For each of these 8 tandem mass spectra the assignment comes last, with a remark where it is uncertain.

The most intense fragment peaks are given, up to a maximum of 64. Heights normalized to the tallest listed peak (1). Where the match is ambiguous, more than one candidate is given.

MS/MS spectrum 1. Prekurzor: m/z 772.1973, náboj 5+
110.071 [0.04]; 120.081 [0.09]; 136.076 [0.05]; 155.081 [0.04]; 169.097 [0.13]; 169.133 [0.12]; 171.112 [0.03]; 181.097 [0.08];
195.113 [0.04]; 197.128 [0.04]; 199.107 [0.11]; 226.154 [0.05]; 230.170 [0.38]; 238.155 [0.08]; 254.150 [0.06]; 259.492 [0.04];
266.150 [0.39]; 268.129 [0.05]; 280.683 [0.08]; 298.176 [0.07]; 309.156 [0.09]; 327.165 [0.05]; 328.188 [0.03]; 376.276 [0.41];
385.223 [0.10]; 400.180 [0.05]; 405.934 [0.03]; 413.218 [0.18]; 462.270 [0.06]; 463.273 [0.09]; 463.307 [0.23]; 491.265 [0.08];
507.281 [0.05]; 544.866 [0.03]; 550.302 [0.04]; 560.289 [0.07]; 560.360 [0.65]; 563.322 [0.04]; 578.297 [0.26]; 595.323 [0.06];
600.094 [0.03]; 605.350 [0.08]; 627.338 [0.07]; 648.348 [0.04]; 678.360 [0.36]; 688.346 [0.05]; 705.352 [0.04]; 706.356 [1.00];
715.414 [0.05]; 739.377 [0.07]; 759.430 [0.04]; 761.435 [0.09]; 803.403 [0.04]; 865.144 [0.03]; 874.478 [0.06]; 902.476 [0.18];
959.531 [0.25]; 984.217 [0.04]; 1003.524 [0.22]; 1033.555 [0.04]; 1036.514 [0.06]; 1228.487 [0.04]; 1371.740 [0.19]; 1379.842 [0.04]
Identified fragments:
376.276 → y(1) +K[+229.1629]
463.307 → y(2) +S
560.360 → y(3) +P
280.683 → y(3)++
761.435 → y(5) +SN
959.531 → y(7) +PT
1371.740 → y(11)
491.265 → b(3) +[+229.1629]-SSS
578.297 → b(4) +S
706.356 → b(5) +Q
803.403 → b(6) +P
902.476 → b(7) +V
1003.524 → b(8) +T
560.289 → b(4)-H2O
688.346 → b(5)-H2O
463.273 → a(3)
550.302 → a(4)
678.360 → a(5)
874.478 → a(7)
155.081 → int PG
169.097 → int AP
169.133 → int PV-CO
171.112 → int VA
181.097 → int TP-H2O
195.113 → int PP
197.128 → int PV
199.107 → int TP
254.150 → int PGV
266.150 → int PPA
298.176 → int PVT
309.156 → int PTQ-H2O
327.165 → int PTQ
400.180 → int SSQP
413.218 → int PPAF
120.081 → F immonium
230.170 → cleaved tag
Match: [+229.1629]-SSSSQPVTPVS[+79.9663]PVWSPGVAPTQPPAFPTSNPSK[+229.1629], probability 65%; [+229.1629]-SSSSQPVTPVSPVWS[+79.9663]PGVAPTQPPAFPTSNPSK[+229.1629], probability 20%; another sequence or form, probability 15%
Measured neutral mass: 3855.950 Da

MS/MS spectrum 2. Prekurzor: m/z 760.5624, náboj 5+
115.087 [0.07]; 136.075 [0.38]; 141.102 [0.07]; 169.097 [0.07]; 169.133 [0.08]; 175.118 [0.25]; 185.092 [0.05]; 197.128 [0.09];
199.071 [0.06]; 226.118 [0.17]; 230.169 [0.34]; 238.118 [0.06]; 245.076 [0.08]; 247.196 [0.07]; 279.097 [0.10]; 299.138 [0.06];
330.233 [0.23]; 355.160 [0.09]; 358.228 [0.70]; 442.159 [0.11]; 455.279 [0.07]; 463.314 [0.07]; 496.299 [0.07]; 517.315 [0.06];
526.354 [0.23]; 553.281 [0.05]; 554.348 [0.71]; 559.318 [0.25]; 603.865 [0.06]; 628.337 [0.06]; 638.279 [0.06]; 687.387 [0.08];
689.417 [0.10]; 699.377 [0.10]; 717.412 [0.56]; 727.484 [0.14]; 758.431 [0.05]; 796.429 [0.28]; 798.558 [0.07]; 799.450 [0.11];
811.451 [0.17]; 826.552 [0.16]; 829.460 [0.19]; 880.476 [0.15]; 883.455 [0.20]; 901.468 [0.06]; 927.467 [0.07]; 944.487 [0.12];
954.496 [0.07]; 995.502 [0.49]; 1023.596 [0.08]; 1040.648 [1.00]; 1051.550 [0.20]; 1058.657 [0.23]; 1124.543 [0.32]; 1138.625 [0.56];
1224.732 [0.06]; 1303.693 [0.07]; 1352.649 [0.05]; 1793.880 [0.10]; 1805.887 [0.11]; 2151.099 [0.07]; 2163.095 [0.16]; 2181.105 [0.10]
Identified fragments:
175.118 → y(1) +R
559.318 → y(5)
1023.596 → b(5)
1138.625 → b(6) +D
628.337 → y(6)-H3PO4
699.377 → y(7)-H3PO4
796.429 → y(8)-H3PO4
883.455 → y(9)-H3PO4
954.496 → y(10)-H3PO4
1051.550 → y(11)-H3PO4
727.484 → b(3)-H3PO4
826.552 → b(4)-H3PO4
463.314 → b(5)-H3PO4++
1040.648 → b(6)-H3PO4
1224.732 → b(8)-H3PO4
1805.887 → b(13)-H2O
2151.099 → b(17)-H3PO4
355.160 → int PQE
230.169 → cleaved tag
Match: [+229.1629]-K[+229.1629]AS[+79.9663]VVDPSTESSPAPQEGSEQPASPAS[+79.9663]PLSSR, probability 90%
Precursor error: -1.2 ppm
Explained intensity: 37%
Measured neutral mass: 3797.776 Da
Stretches of unproven order: K1-V5, P7-S27, P28-S31

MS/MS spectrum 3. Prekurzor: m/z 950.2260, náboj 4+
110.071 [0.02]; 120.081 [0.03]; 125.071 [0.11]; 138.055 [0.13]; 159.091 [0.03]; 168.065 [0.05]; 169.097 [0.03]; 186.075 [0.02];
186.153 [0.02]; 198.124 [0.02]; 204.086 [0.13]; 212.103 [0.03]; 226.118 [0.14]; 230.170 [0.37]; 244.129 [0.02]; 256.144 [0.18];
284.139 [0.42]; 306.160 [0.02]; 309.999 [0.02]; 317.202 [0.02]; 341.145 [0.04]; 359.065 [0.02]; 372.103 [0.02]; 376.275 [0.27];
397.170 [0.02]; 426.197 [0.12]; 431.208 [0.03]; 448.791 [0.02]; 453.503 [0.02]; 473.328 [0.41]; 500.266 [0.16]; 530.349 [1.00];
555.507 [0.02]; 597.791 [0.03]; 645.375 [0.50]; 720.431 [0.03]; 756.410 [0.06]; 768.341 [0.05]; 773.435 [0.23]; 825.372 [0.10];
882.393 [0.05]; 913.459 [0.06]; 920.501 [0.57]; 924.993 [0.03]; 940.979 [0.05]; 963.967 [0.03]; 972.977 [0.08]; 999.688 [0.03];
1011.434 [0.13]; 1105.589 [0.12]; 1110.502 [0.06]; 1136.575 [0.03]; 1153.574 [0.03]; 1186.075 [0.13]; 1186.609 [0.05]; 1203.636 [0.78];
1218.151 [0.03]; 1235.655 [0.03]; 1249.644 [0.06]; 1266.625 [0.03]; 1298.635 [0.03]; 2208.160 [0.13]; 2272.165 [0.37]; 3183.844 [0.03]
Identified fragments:
376.275 → y(1) +K[+229.1629]
473.328 → y(2) +P
530.349 → y(3) +G
645.375 → y(4) +D
773.435 → y(5) +Q
920.501 → y(6) +F
1203.636 → y(8) +PW
317.202 → b(1) +[+229.1629]-S
768.341 → b(5)
825.372 → b(6) +G
882.393 → b(7) +G
1011.434 → b(8) +E
1110.502 → b(9) +V
972.977 → b(15)++
756.410 → y(5)-NH3
1186.609 → y(8)-NH3
500.266 → b(3)-H3PO4
913.459 → b(8)-H3PO4
963.967 → b(15)-H2O++
2272.165 → b(19)-H3PO4
1136.575 → b(19)-H3PO4++
1266.625 → precursor+++
198.124 → int PQ-CO
212.103 → int PN
226.118 → int PQ
244.129 → int VSG
256.144 → int PW-CO
284.139 → int PW
341.145 → int DPQ
426.197 → int PNVD
431.208 → int PWF
120.081 → F immonium
159.091 → W immonium
230.170 → cleaved tag
Match: [+229.1629]-SNS[+79.9663]GLGGEVSGVM[+15.9949]SK[+229.1629]PNVDPQPWFQDGPK[+229.1629], probability 90%; [+229.1629]-S[+79.9663]NSGLGGEVSGVM[+15.9949]SK[+229.1629]PNVDPQPWFQDGPK[+229.1629], probability 10%
Precursor error: +0.2 ppm
Explained intensity: 82%
Measured neutral mass: 3796.875 Da
Stretches of unproven order: N2-L5, S10-K15, P16-Q21, P22-W23

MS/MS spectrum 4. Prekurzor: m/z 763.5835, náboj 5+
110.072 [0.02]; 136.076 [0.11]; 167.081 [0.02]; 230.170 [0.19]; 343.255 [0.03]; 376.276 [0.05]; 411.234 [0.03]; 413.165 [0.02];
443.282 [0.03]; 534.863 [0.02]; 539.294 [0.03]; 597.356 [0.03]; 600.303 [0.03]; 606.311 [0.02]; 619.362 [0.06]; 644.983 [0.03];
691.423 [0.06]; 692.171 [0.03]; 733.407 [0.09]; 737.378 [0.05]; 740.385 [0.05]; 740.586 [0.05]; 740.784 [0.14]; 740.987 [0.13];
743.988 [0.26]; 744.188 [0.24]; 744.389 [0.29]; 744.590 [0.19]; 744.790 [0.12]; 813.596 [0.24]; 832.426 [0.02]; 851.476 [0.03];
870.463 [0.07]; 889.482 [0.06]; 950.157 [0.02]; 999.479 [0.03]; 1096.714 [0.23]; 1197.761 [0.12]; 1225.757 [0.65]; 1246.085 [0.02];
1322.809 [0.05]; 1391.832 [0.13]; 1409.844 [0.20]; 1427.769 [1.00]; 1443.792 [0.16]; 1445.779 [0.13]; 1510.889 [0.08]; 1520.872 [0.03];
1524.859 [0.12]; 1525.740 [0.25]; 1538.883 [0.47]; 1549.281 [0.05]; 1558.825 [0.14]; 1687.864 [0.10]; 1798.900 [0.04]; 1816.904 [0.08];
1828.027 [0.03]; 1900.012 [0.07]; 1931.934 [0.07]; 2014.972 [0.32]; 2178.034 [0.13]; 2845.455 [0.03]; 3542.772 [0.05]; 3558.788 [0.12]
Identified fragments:
619.362 → y(3) +K[+229.1629]QD
733.407 → y(4) +N
870.463 → y(5) +H
1443.792 → y(8) +TK[+229.1629]D
1558.825 → y(9) +D
1687.864 → y(10) +E
1816.904 → y(11) +E
606.311 → y(11)+++
1931.934 → y(12) +D
343.255 → b(1) +[+229.1629]-L
813.596 → b(3) +LK[+229.1629]
1096.714 → b(6) +PGE
1225.757 → b(7) +E
1322.809 → b(8) +P
1409.844 → b(9) +S
1538.883 → b(10) +E
851.476 → b(11)++ +Y
1798.900 → y(11)-H2O
2014.972 → y(13)-H3PO4
2178.034 → y(14)-H3PO4
1246.085 → y(17)-H3PO4++
1391.832 → b(9)-H2O
1520.872 → b(10)-H2O
1900.012 → b(13)-H3PO4
1549.281 → b(21)-H3PO4++
1197.761 → a(7)
1510.889 → a(10)
743.988 → precursor-H3PO4^5
413.165 → int PGEE
110.072 → H immonium
136.076 → Y immonium
230.170 → cleaved tag
744.188 → precursor-H3PO4^5 iso1
744.389 → precursor-H3PO4^5 iso2
744.590 → precursor-H3PO4^5 iso3
Match: [+229.1629]-LLK[+229.1629]PGEEPSEYT[+79.9663]DEEDTK[+229.1629]DHNK[+229.1629]QD, probability 98%
Precursor error: +0.2 ppm
Explained intensity: 65%
Measured neutral mass: 3812.881 Da
Stretches of unproven order: L2-K3, P4-E6, T17-D19, K22-D24

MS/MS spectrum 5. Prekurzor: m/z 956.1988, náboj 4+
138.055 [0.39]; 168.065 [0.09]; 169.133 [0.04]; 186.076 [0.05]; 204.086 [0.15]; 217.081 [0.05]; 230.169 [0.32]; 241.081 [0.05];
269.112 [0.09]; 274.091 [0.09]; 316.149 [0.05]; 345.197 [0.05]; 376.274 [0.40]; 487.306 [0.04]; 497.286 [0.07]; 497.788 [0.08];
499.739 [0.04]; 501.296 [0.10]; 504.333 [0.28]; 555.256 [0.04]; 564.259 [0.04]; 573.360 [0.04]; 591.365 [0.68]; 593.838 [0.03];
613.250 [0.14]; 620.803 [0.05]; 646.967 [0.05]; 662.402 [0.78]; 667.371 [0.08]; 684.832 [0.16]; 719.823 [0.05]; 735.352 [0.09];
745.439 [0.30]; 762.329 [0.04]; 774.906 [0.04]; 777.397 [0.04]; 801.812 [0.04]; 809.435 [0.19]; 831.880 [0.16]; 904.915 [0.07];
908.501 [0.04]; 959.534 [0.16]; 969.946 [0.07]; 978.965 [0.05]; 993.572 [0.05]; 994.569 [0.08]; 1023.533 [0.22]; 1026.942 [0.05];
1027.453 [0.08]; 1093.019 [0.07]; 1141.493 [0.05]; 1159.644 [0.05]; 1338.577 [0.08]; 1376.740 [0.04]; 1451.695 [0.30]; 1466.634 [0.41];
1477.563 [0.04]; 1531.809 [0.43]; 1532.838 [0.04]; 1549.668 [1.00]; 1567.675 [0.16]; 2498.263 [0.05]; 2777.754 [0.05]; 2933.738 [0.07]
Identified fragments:
376.274 → y(1) +K[+229.1629]
504.333 → y(2) +Q
591.365 → y(3) +S
662.402 → y(4) +A
809.435 → y(5) +M[+15.9949]
908.501 → y(6) +V
1023.533 → y(7) +D
345.197 → b(1) +[+229.1629]-D
501.296 → b(2) +R
613.250 → b(8)++
1338.577 → b(9) +L
1466.634 → b(10) +Q
1567.675 → b(11) +T
904.915 → b(13)++ +IQ
1026.942 → b(15)++ +ED
1141.493 → b(18)++ +SAA
487.306 → y(2)-NH3
573.360 → y(3)-H2O
745.439 → y(5)-CH4SO
959.534 → y(7)-CH4SO
1159.644 → y(9)-CH4SO
667.371 → b(4)-H2O
499.739 → b(7)-H3PO4++
564.259 → b(8)-H3PO4++
620.803 → b(9)-H3PO4++
684.832 → b(10)-H3PO4++
1549.668 → b(11)-H2O
735.352 → b(11)-H3PO4++
831.880 → b(12)-H2O++
217.081 → int SE
316.149 → int SLD
230.169 → cleaved tag
1027.453 → b(15)++ iso1
Match: [+229.1629]-DRPSES[+79.9663]DELQTIQEDSAATSESLDVM[+15.9949]ASQK[+229.1629], probability 50%; [+229.1629]-DRPS[+79.9663]ESDELQTIQEDSAATSESLDVM[+15.9949]ASQK[+229.1629], probability 45%
Measured neutral mass: 3820.766 Da

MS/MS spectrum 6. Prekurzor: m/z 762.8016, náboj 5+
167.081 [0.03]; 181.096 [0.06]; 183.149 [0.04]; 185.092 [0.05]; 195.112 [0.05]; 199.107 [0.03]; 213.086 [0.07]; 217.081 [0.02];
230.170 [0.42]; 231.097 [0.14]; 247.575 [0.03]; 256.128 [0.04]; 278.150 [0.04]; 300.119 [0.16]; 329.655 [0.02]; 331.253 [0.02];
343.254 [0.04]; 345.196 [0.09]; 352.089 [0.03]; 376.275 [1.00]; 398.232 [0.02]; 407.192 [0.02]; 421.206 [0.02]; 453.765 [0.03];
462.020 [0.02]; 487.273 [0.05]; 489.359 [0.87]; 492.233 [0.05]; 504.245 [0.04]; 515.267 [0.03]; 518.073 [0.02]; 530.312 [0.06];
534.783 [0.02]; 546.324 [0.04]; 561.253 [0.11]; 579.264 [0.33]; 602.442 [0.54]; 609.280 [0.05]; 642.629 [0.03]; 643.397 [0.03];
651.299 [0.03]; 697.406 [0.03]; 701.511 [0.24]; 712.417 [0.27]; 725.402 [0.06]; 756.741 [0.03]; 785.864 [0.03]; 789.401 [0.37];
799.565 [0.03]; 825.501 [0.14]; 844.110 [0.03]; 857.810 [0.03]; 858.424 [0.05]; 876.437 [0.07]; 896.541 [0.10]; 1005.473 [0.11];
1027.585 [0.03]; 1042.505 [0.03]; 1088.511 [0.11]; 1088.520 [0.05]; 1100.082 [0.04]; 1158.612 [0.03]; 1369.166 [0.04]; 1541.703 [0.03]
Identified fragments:
376.275 → y(1) +K[+229.1629]
489.359 → y(2) +I
602.442 → y(3) +L
701.511 → y(4) +V
345.196 → b(1) +[+229.1629]-D
492.233 → b(2) +M[+15.9949]
579.264 → b(3) +S
789.401 → b(5) +PL
876.437 → b(6) +S
1005.473 → b(7) +E
515.267 → b(3)-CH4SO
561.253 → b(3)-H2O
725.402 → b(5)-CH4SO
858.424 → b(6)-H2O
1088.511 → b(8)-H3PO4
167.081 → int SP-H2O
181.096 → int TP-H2O
185.092 → int SP
195.112 → int PP
199.107 → int TP
213.086 → int ET-H2O
217.081 → int SE
231.097 → int ET
421.206 → int PPPE
530.312 → int GK[+229.1629]D
643.397 → int LGK[+229.1629]D
651.299 → int PPPETE
230.170 → cleaved tag
Match: [+229.1629]-DM[+15.9949]SPLSET[+79.9663]EMALGK[+229.1629]DVTPPPETEVVLIK[+229.1629], probability 65%; [+229.1629]-DM[+15.9949]SPLSETEMALGK[+229.1629]DVT[+79.9663]PPPETEVVLIK[+229.1629], probability 20%; [+229.1629]-DM[+15.9949]SPLSETEMALGK[+229.1629]DVTPPPET[+79.9663]EVVLIK[+229.1629], probability 5%
Measured neutral mass: 3808.972 Da

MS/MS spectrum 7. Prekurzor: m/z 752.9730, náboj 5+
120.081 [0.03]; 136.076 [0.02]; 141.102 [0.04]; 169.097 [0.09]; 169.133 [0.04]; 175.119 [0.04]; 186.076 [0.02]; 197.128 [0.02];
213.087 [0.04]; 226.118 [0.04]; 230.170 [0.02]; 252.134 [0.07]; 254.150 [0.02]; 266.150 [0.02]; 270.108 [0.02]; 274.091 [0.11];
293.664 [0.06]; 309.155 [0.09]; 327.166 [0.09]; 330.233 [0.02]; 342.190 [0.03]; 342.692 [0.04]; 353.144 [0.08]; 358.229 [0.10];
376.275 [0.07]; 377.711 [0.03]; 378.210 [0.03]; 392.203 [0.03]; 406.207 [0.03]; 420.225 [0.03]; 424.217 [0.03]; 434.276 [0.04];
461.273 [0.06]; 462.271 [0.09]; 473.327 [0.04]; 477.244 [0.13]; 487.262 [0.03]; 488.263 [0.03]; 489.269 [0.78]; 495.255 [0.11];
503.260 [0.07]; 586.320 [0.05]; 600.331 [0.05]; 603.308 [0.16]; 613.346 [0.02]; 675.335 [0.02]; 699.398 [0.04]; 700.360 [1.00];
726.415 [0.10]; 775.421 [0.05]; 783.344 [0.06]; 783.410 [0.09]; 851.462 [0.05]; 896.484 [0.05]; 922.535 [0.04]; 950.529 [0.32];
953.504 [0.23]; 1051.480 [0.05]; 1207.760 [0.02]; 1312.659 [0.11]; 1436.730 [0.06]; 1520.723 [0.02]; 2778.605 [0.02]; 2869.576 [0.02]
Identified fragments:
175.119 → y(1) +R
603.308 → y(5)
700.360 → y(6) +P
1051.480 → y(9) +GLT[+79.9663]
358.229 → b(2) +[+229.1629]-GA
489.269 → b(3) +M
586.320 → b(4) +P
851.462 → b(7) +PAP
950.529 → b(8) +V
392.203 → y(7)-H3PO4++
896.484 → y(8)-H3PO4
953.504 → y(9)-H3PO4
1436.730 → y(14)-H3PO4
330.233 → a(2)
461.273 → a(3)
922.535 → a(8)
141.102 → int PA-CO
169.097 → int PA
169.133 → int PV-CO
197.128 → int PV
213.087 → int PD
226.118 → int PAG
252.134 → int PPG
266.150 → int PPA
270.108 → int PDG
327.166 → int PAGT
420.225 → int PAPPG
424.217 → int PAGTP
462.271 → int PPAPV
495.255 → int PAGTPA
230.170 → cleaved tag
Match: [+229.1629]-GAMPPAPVPAGTPAPPGPATMMPDGTLGLT[+79.9663]PPTTER, probability 90%
Precursor error: +0.2 ppm
Explained intensity: 70%
Measured neutral mass: 3759.829 Da
Stretches of unproven order: G1-A2, P5-P7, P9-L27, G28-T30, P32-E35

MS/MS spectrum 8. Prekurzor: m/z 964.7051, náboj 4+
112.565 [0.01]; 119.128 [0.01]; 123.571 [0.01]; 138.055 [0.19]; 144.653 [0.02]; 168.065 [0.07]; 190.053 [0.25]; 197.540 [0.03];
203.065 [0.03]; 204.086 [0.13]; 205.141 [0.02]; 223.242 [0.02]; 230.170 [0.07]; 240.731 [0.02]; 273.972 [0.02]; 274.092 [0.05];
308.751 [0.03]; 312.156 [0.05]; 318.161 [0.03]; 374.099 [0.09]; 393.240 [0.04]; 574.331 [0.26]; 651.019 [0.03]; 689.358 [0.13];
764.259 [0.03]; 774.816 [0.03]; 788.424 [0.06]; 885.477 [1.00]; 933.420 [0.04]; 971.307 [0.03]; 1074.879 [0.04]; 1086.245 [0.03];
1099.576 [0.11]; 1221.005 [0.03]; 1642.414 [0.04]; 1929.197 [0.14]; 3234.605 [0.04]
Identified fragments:
574.331 → y(6)
689.358 → y(7) +D
788.424 → y(8) +V
885.477 → y(9) +P
1099.576 → y(11) +DV
190.053 → b(1) +[+42.0106]-M[+15.9949]
374.099 → b(3)-H2O
203.065 → int DS
312.156 → int DVP
230.170 → cleaved tag
Match: [+42.0106]-M[+15.9949]DSAGQDINLNS[+79.9663]PNK[+229.1629]GLLSDSMTDVPVDTGVAAR, probability 25%; [+42.0106]-M[+15.9949]DS[+79.9663]AGQDINLNSPNK[+229.1629]GLLSDSMTDVPVDTGVAAR, probability 15%; [+42.0106]-M[+15.9949]DSAGQDINLNSPNK[+229.1629]GLLSDS[+79.9663]MTDVPVDTGVAAR, probability 5%; [+42.0106]-M[+15.9949]DSAGQDINLNSPNK[+229.1629]GLLS[+79.9663]DSMTDVPVDTGVAAR, probability 5%; another sequence or form, probability 50%
Measured neutral mass: 3854.791 Da

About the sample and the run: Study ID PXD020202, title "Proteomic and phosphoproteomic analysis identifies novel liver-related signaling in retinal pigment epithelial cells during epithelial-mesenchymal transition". Sample organism: Homo sapiens. Enzyme used for proteolysis: trypsin. Acquisition instrument: Q Exactive. Fragments with a clear isotope pattern were recalculated as singly charged ions.